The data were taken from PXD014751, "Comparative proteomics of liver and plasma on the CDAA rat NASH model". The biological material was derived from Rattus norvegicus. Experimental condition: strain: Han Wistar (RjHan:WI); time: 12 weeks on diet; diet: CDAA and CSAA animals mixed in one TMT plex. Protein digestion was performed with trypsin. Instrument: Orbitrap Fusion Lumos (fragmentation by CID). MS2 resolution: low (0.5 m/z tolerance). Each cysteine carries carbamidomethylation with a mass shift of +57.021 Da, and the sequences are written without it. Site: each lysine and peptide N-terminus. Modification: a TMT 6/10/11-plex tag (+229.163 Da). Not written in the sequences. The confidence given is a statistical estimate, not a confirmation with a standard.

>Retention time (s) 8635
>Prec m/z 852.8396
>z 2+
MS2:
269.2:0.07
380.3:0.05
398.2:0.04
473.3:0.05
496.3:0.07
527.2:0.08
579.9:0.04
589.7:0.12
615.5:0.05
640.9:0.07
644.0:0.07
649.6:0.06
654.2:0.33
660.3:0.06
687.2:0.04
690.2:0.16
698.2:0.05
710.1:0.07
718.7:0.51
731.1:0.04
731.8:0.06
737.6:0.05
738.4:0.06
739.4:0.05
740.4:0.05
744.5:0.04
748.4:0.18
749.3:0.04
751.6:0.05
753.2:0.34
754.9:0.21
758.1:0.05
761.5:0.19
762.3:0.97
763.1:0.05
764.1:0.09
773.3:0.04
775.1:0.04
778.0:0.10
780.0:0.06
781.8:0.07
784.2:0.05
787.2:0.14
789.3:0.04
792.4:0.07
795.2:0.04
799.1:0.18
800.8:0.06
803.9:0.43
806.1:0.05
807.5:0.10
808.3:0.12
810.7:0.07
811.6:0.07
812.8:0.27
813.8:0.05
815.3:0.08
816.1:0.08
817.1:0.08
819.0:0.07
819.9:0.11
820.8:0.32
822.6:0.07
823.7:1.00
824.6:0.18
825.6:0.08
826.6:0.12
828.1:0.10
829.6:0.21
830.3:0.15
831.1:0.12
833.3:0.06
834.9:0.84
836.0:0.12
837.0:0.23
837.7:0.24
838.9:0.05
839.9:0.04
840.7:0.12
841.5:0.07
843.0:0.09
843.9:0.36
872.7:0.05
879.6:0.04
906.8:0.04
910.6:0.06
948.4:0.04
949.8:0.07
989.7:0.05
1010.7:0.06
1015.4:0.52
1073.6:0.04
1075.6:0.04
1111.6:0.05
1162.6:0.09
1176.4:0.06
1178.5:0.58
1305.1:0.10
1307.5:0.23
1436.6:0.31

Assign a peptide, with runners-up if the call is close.
DYNDDYYEESY
ID confidence: firm

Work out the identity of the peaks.
269.2 -> y2; 398.2 -> y3; 527.2 -> y4; 690.2 -> y5; 843.9 -> precursor-H2O++; 1015.4 -> b6; 1178.5 -> b7; 1307.5 -> b8; 1436.6 -> b9

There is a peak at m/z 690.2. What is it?
That peak, m/z 690.2, is y5: the last 5 residues (YEESY), charge 1+.